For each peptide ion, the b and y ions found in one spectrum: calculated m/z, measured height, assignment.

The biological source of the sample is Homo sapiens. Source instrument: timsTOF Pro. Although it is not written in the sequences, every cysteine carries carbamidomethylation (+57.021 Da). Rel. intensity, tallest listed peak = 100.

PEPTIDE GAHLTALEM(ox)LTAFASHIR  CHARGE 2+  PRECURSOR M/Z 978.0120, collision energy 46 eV
266.125 | 73 "b3"
379.209 | 54 "b4"
425.262 | 62 "y3"
480.257 | 69 "b5"
512.294 | 62 "y4"
551.294 | 72 "b6"
583.331 | 100 "y5"
664.378 | 81 "b7"
730.399 | 69 "y6"
793.420 | 45 "b8"
801.437 | 49 "y7"
902.484 | 61 "y8"
940.456 | 55 "b9"
1015.568 | 26 "y9"
1053.540 | 74 "b10"
1162.604 | 28 "y10"
1291.646 | 28 "y11"
1372.693 | 16 "b13"
1404.730 | 24 "y12"

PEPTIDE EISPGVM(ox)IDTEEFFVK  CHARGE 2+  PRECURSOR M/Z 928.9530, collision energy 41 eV
393.250 | 34 "y3"
427.219 | 15 "b4"
484.240 | 57 "b5"
540.318 | 96 "y4"
583.309 | 81 "b6"
669.361 | 91 "y5"
730.344 | 100 "b7"
798.403 | 100 "y6"
843.428 | 36 "b8"
899.451 | 55 "y7"
958.455 | 35 "b9"
1014.478 | 51 "y8"
1127.562 | 96 "y9"
1317.588 | 19 "b12"

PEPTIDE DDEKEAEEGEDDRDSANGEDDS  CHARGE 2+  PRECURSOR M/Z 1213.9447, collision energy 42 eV
488.199 | 25 "b4"
617.241 | 89 "b5"
794.280 | 100 "y8"
817.321 | 51 "b7"
1132.428 | 74 "b10"
1180.435 | 77 "y11"
1247.455 | 45 "b11"
1481.526 | 42 "y14"
1633.610 | 55 "b14"

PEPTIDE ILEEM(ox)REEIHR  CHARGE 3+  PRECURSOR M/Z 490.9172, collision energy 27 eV
312.178 | 30 "y2"
420.228 | 11 "y6++"
425.262 | 36 "y3"
493.745 | 20 "y7++"
554.305 | 4 "y4"
558.267 | 22 "y8++"
622.788 | 100 "y9++"
648.816 | 28 "b10++"
679.330 | 42 "y10++"
683.347 | 16 "y5"